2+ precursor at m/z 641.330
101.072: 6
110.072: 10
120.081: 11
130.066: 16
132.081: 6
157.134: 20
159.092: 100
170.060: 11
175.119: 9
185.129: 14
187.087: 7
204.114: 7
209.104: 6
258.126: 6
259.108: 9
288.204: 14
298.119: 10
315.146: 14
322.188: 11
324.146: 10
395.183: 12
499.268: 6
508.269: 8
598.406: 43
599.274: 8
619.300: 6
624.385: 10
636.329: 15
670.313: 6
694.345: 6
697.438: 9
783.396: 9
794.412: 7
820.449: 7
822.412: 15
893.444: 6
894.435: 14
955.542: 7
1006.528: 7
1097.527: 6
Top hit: LAWQIAHWWA
Probability: 0.99
Other possibilities: none found
Modifications: none | Elemental formula: C65H84N16O12 | Monoisotopic mass: 1280.6455 Da | Share of listed intensity explained: 56% | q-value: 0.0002 | Precursor neutral mass: 1280.645 Da
Labelled peaks: 101.07 = Imm-Q, 110.07 = Imm-H, 157.13 = a2, 159.09 = Imm-W, 185.13 = b2, 209.10 = internal AH, 258.13 = y2-H2O, 315.15 = internal WQ, 322.19 = internal IAH, 324.15 = internal HW, 395.18 = internal AHW, 499.27 = b4, 508.27 = internal IAHW, 599.27 = y4, 670.31 = y5, 783.40 = y6, 820.45 = b7, 894.44 = y7-NH3, 1006.53 = b8, 1097.53 = y8

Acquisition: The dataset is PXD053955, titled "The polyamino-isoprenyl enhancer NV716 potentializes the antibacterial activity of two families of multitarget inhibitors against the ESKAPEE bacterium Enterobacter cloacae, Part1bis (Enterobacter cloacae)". In terms of species, the sample is from Enterobacter cloacae. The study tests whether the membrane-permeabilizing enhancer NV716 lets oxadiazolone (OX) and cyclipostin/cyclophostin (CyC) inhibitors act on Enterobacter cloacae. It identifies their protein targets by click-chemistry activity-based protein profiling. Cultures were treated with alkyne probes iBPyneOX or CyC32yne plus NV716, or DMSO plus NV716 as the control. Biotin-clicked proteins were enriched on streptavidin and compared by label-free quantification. Proteolysis was carried out with trypsin. Spectra were acquired on Q Exactive Plus. Fragment peaks have been charge-reduced to 1+ wherever their charge could be determined.